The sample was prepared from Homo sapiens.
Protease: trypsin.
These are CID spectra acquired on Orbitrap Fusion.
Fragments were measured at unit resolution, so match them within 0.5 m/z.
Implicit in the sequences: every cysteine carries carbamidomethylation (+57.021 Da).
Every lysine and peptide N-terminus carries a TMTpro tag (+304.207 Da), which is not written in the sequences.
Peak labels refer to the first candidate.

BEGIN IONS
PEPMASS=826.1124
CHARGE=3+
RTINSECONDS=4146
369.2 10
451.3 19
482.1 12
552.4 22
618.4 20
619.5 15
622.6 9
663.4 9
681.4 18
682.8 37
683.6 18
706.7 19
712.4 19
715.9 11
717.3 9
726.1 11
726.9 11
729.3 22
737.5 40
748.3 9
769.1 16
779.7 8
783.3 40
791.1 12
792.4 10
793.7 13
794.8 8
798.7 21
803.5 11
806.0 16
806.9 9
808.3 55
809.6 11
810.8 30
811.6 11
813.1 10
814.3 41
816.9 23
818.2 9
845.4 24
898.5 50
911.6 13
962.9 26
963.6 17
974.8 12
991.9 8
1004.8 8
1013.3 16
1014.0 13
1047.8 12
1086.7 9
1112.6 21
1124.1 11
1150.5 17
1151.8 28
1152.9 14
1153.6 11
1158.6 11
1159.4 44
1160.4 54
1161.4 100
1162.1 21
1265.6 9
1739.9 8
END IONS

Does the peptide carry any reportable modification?
Modifications to report: none.

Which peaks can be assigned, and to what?
- b11++, 898.5
- b1, 737.5
- b9++, 783.3
- b7++, 682.8
- y2, 552.4
- y7, 1112.6
- b6++, 618.4
- y1, 451.3
- y3, 681.4
- y5, 911.6
- b13++, 1014.0
- y12-H2O++, 813.1
- y4-H2O, 792.4
- y11-H2O++, 748.3
- y3-H2O, 663.4
- y13, 1739.9

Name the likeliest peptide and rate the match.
{"KPENSAESNTEETK": "very high, 99%"}

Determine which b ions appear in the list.
b1, b6, b7, b9, b11 and b13.

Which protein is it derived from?
Protein SAAL1 (SAAL1, Q96ER3), residues 369 to 382.

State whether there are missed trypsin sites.
Missed sites: 0.

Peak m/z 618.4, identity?
The signal at m/z 618.4 is annotated b6++: the first 6 residues (KPENSA), charge 2+.